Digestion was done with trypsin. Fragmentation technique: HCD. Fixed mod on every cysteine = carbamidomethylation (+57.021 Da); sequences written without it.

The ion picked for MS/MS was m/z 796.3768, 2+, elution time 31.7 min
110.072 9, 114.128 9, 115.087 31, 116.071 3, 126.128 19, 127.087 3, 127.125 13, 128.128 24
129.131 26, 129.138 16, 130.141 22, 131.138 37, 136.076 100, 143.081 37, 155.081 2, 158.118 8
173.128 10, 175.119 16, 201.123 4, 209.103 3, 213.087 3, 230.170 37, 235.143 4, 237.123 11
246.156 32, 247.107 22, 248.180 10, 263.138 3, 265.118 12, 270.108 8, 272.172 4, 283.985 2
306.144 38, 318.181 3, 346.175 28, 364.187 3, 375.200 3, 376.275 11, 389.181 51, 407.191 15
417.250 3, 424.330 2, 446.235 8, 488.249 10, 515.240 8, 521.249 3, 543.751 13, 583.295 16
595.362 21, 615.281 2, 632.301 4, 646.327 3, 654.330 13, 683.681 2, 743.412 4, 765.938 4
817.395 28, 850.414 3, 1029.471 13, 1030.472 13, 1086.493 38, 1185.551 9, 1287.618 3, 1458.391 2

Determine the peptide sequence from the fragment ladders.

The neutral mass of the precursor (m/z 796.3768, 2+) is 1590.739 Da.

Reading the y ions from the C-terminus, with water plus a proton (19.018) as the start:
y1 175.119: +156.101 = R
y2 246.156: +71.037 = A
y3 375.200: +129.044 = E
y4 446.235: +71.035 = A
y5 583.295: +137.060 = H
y6 654.330: +71.035 = A
y7 817.395: +163.065 = Y
y9 1029.471: +212.076 = maybe D + P; order not shown
y10 1086.493: +57.022 = G
Beyond the last y ion, up to the whole peptide (MH+): 505.25 = a gap, not read here

b ions, from the N-terminus, starting at a proton (1.007):
b 143.081: +142.074 = a gap consistent with A + A
b 306.144: +163.063 = Y
b 407.191: +101.047 = T

Across the two ladders, b 407.191 to the complement of y 1086.493: 99.07 = V

Putting the steps together: {142.074}YTVG{212.076}YAHAEAR. This is not a full sequence.

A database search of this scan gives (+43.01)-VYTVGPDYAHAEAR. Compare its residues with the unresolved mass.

(+43.01)-V weighs 142.074, for the gap of 142.074.
PD weighs 212.080, for the gap of 212.076.
Peptide mass: 1590.743 Da (calculated).

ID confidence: 0.99
Fragment ions: 175.12 (y1), 246.16 (y2), 375.20 (y3), 446.24 (y4), 583.30 (y5), 654.33 (y6), 817.40 (y7), 1029.47 (y9), 515.24 (y9 2+), 1086.49 (y10), 543.75 (y10 2+), 143.08 (b1), 306.14 (b2), 407.19 (b3), 389.18 (b3-H2O), 488.25 (b4-H2O), 115.09 (a1), 127.09 (GP-CO internal), 155.08 (GP internal), 173.13 (TV-CO internal), 201.12 (TV internal), 209.10 (AH internal), 213.09 (PD internal), 237.12 (YT-CO internal), 247.11 (YT-H2O internal), 265.12 (YT internal), 270.11 (GPD internal), 346.18 (YTV-H2O internal), 364.19 (YTV internal), 110.07 (immonium H), 136.08 (immonium Y), 1030.47 (y9 M+1)